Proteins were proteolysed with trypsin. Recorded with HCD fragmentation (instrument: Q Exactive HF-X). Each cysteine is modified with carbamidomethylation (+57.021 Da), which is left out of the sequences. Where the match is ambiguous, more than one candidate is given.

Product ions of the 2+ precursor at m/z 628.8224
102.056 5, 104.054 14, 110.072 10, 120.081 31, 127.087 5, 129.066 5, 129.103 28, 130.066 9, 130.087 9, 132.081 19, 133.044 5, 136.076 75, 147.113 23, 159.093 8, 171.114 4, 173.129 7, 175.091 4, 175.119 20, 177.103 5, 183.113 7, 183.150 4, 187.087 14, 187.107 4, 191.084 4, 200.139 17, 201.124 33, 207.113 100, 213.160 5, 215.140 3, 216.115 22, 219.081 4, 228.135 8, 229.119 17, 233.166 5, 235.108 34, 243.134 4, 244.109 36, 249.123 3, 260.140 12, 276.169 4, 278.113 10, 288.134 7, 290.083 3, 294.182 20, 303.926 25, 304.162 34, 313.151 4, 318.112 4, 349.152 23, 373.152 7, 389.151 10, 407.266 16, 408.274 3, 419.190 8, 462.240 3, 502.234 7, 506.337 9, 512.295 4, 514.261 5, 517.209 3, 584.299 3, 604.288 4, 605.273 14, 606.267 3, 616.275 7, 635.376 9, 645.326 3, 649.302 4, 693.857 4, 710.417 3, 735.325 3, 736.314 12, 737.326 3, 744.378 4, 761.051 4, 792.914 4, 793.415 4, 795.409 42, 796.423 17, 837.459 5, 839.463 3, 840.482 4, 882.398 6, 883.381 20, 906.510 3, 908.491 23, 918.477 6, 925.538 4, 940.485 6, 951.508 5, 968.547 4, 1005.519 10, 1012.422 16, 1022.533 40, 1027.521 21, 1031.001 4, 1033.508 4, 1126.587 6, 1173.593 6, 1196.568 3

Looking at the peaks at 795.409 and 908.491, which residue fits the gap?
Difference 113.082, in line with leucine or isoleucine (L/I) (residue mass 113.084).

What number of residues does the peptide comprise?
Number of residues: 10.

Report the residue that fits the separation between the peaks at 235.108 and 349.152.
The gap comes to 114.044. The residue that fits is asparagine (N), residue mass 114.043.

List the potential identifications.
#1 AYNLCEVLFK (0.99)

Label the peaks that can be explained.
207.113 -> a2; 136.076 -> imm. Y; 795.409 -> y6; 1022.533 -> y8; 235.108 -> b2; 120.081 -> imm. F; 129.103 -> y1-H2O; 908.491 -> y7; 349.152 -> b3; 147.113 -> y1; 294.182 -> y2; 407.266 -> y3; 389.151 -> internal CEV; 506.337 -> y4; 635.376 -> y5; 130.087 -> y1-NH3; 502.234 -> internal LCEV; 102.056 -> imm. E; 133.044 -> imm. C(cam); 276.169 -> y2-H2O; 517.209 -> internal NLCE; 462.240 -> b4; 584.299 -> y9-H2O++
Another precursor seems to contribute: GWEFMWNER, charge 2, m/z 627.77; its peaks: 175.119 -> y1; 244.109 -> b2; 304.162 -> y2; 373.152 -> b3; 604.288 -> y4; 735.325 -> y5; 882.398 -> y6